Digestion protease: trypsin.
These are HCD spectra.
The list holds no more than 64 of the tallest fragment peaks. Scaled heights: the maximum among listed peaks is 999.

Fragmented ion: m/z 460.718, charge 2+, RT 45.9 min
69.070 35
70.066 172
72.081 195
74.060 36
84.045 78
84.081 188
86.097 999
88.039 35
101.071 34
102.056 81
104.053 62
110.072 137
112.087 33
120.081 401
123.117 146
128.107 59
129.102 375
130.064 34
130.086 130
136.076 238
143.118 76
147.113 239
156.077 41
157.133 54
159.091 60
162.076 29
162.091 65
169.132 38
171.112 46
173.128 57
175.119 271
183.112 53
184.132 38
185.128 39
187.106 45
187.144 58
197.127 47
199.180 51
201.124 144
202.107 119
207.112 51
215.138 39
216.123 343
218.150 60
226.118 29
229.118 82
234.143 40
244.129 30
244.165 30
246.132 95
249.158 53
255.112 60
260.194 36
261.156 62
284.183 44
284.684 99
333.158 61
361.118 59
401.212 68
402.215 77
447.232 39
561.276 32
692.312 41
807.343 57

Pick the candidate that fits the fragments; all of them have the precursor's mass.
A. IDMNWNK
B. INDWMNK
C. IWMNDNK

A (IDMNWNK).

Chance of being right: 0.99
Fragment ions: 147.11 y1, 261.16 y2, 447.23 y3, 561.28 y4, 692.31 y5, 807.34 y6, 229.12 b2, 129.10 y1-H2O, 130.09 y1-NH3, 244.13 y2-NH3, 201.12 a2, 361.12 int(DMN), 84.08 imm(K-NH3), 86.10 imm(L/I), 88.04 imm(D), 104.05 imm(M), 159.09 imm(W)